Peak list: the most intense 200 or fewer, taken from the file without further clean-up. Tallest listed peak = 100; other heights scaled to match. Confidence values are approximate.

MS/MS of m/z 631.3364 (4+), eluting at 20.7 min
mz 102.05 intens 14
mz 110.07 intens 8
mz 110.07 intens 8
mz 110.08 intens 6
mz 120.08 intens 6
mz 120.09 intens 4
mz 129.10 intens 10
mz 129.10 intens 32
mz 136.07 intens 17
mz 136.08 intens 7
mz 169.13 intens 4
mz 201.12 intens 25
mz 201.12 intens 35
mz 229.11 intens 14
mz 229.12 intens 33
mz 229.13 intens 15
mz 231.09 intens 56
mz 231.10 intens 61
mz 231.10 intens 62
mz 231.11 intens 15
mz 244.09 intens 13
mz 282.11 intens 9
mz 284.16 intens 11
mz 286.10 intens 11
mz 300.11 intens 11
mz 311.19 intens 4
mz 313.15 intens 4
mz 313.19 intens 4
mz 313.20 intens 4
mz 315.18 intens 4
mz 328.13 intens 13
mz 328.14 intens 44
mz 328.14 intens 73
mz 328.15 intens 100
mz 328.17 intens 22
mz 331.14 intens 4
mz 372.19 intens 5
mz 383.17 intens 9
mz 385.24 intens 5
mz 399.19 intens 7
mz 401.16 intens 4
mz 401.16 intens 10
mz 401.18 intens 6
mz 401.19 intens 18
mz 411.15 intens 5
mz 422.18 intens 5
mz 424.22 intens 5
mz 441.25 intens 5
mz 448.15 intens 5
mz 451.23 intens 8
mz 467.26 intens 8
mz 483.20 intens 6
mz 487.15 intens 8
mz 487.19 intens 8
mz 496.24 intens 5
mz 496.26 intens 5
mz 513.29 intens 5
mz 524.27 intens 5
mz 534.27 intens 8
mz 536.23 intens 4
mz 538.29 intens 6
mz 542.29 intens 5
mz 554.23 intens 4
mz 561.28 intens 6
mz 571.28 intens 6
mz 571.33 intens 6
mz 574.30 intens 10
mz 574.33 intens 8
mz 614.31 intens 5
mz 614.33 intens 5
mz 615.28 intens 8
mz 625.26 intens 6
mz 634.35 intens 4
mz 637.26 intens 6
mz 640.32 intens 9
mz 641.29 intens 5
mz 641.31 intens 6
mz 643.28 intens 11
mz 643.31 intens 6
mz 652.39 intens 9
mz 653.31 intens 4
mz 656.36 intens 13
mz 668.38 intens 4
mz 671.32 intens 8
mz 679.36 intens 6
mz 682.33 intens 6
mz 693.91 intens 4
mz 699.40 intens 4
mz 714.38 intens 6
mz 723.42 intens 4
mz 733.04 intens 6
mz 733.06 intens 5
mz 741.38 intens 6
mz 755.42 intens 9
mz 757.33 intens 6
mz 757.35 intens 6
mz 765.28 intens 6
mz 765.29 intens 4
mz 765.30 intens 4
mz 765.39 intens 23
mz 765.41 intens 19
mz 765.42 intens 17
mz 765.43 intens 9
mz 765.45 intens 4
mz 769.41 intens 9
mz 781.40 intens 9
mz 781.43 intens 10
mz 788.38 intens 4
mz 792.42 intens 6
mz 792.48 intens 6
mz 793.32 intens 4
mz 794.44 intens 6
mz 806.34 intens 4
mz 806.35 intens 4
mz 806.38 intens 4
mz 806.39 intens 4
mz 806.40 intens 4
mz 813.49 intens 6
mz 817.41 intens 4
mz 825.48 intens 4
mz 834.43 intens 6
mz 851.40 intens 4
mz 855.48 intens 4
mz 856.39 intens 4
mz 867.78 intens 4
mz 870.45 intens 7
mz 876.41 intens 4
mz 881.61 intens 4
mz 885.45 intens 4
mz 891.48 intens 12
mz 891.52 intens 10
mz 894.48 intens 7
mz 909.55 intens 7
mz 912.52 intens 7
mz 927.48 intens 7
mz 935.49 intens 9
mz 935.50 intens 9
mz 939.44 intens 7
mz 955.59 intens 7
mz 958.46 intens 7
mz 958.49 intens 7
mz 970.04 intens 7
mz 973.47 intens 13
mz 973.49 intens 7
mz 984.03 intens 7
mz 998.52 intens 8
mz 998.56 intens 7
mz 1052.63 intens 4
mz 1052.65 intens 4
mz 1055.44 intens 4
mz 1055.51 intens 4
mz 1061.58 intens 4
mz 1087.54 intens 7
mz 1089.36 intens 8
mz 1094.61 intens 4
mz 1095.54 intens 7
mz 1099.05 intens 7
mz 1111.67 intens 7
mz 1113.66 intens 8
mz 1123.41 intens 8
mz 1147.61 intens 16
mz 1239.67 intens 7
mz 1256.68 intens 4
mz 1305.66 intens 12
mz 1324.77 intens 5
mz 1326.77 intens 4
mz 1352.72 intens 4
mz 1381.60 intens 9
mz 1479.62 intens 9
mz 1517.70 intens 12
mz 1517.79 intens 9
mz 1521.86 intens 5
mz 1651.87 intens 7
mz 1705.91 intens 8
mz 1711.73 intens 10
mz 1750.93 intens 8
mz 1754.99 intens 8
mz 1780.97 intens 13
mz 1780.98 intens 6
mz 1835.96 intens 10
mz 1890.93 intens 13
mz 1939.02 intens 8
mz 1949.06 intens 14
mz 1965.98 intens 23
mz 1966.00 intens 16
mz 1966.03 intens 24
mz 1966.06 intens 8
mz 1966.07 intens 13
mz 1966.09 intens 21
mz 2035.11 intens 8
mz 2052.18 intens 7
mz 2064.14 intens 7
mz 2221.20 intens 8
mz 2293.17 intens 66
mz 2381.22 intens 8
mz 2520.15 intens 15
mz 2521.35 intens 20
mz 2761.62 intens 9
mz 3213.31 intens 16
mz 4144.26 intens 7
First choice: VEPSDTIENVKAKIQDKEGIPPD [probable]
Mods: none
Formula: C109H180N28O40
Theoretical neutral mass: 2521.2912 Da
Explained intensity: 18%
Bonds covered: 12 of 22
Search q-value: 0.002
Measured neutral mass: 2521.316 Da
Stretches of unproven order: V1-E2, S4-I7, V10-A12, K13-I14, K17-G19, P22-D23
Peak assignments:
| m/z | ion |
|---|---|
| 201.12 | a2 |
| 229.12 | b2 |
| 231.10 | y2 |
| 328.15 | y3 |
| 372.19 | QDK internal |
| 441.25 | y4 |
| 513.29 | y14^3 |
| 574.30 | y21^4 |
| 733.06 | y20^3 |
| 755.42 | y7 |
| 765.41 | y21^3 |
| 769.41 | y14^2 |
| 870.45 | y8 |
| 998.52 | y9 |
| 1099.05 | y20^2 |
| 1147.61 | y21^2 |
| 1239.67 | y11 |
| 1651.87 | y15 |
| 1750.93 | b16-NH3 |
| 1780.97 | y16 |
| 2064.14 | b19-H2O |

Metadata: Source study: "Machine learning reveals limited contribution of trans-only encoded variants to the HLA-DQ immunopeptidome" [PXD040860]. Species sampled: Homo sapiens. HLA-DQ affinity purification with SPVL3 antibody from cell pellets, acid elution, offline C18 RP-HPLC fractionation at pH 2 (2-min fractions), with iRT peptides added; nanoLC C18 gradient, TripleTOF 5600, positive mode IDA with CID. The sample: run type: fraction series; strain: IHW09013; material: HLA-homozygous B lymphoblastoid cells; medium: RPMI with 15% fetal bovine serum and sodium pyruvate; extract: HLA-DQ-bound peptides (SPVL3 antibody affinity eluate); fraction: RP-HPLC fraction 21. Take into account that no protease digestion was applied to these peptides. MS used: TripleTOF 5600.